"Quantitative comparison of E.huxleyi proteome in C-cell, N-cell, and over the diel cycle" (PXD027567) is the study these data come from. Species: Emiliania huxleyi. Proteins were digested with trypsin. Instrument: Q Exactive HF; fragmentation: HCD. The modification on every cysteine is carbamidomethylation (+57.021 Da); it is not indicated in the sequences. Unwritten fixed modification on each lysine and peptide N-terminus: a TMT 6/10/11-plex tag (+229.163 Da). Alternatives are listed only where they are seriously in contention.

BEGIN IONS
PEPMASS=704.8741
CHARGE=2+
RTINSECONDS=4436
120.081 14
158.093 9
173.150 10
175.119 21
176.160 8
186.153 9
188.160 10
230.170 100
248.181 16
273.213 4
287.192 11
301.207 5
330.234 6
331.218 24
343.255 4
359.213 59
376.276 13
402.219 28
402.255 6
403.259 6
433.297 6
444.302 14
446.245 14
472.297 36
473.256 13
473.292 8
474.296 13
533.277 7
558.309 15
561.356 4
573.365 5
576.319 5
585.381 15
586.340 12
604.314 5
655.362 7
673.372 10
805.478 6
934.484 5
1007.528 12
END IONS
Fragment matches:
175.119: y1 +R
1007.528: y9
287.192: b1 +G
402.219: b2 +D
473.256: b3 +A
586.340: b4 +L
673.372: b5 +S
934.484: b7 +FN
158.093: y1-NH3
655.362: b5-H2O
120.081: imm(F)
230.170: cleaved tag
Peptide candidates:
#1 GDALSFNQATR, almost certain
Precursor error: +1.9 ppm
Matched intensity: 42%
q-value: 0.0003
From protein: Superoxide dismutase (EMIHUDRAFT_445015, R1C8U1)
Protein positions: 64-74
Organism: Emiliania huxleyi
Order taken from the database: F6-N7, Q8-T10